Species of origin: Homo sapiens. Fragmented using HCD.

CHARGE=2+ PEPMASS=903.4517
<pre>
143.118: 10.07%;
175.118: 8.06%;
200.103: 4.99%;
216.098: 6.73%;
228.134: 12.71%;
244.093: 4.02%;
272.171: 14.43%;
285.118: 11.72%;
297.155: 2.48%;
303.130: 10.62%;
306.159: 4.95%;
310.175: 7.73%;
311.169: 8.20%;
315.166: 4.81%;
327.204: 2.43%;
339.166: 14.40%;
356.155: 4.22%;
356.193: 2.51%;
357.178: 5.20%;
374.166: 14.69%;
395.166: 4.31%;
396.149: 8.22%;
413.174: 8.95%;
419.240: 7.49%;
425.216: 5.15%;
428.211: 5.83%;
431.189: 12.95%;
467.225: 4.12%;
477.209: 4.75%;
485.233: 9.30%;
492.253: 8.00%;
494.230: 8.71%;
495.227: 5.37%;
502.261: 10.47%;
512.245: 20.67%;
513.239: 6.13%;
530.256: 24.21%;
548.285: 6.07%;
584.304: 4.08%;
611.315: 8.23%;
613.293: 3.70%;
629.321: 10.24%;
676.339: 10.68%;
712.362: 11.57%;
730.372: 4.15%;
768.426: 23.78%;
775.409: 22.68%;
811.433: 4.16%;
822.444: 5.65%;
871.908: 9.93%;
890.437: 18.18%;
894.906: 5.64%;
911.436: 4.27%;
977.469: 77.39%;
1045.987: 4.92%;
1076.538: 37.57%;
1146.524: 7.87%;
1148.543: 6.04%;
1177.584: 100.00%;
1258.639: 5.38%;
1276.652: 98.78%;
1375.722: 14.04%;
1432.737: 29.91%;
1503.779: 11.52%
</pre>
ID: SSQAGVVTVSDVQELMR
Assignment confidence: very high
Other contenders: none in contention
Modifications: none
Molecular formula: C74H128N22O28S
Calculated monoisotopic mass: 1804.8989 Da
Precursor mass error: -5.6 ppm
Protein's organism: Homo sapiens
Neutral mass: 1804.889 Da
Ions assigned: 175.118 (y1); 306.159 (y2); 419.240 (y3); 548.285 (y4); 676.339 (y5); 775.409 (y6); 890.437 (y7); 977.469 (y8); 1076.538 (y9); 1177.584 (y10); 1276.652 (y11); 1375.722 (y12); 1432.737 (y13); 1503.779 (y14); 303.130 (b3); 374.166 (b4); 431.189 (b5); 530.256 (b6); 629.321 (b7); 730.372 (b8); 285.118 (b3-H2O); 356.155 (b4-H2O); 413.174 (b5-H2O); 512.245 (b6-H2O); 611.315 (b7-H2O); 712.362 (b8-H2O); 811.433 (b9-H2O); 502.261 (a6); 200.103 (int(QA)); 216.098 (int(SQ)); 228.134 (int(VQ)); 327.204 (int(AGVV)); 339.166 (int(VQE-H2O)); 356.193 (int(QAGV)); 357.178 (int(VQE))